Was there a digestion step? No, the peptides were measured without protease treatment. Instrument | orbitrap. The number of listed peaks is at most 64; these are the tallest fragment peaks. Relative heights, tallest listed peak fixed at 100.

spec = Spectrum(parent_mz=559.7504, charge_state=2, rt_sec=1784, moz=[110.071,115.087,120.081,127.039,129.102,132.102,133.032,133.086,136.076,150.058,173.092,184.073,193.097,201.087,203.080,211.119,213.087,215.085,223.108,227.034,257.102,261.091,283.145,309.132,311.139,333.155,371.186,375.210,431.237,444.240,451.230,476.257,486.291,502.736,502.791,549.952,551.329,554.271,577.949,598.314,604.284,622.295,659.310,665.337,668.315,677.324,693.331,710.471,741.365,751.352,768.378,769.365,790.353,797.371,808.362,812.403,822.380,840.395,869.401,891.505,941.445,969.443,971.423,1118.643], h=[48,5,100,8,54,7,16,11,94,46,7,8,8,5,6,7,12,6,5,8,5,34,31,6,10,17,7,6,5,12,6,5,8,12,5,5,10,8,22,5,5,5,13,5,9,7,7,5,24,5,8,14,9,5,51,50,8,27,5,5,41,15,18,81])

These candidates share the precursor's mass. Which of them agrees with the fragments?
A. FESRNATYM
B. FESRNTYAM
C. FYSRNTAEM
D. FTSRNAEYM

Final answer: C, FYSRNTAEM. Matched fragment ions of the b and y series: 3 for A, 3 for B, 9 for C and 4 for D.

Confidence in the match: very high, 99%
Interpreted peaks:
- 120.081: immonium F
- 136.076: immonium Y
- 150.058: y1
- 173.092: TA internal
- 201.087: AE internal
- 261.091: y2-18
- 283.145: a2
- 311.139: b2
- 554.271: b4
- 668.315: b5
- 741.365: a6
- 751.352: b6-18
- 769.365: b6
- 790.353: y7-18
- 808.362: y7
- 812.403: a7
- 840.395: b7
- 941.445: a8
- 969.443: b8
- 971.423: y8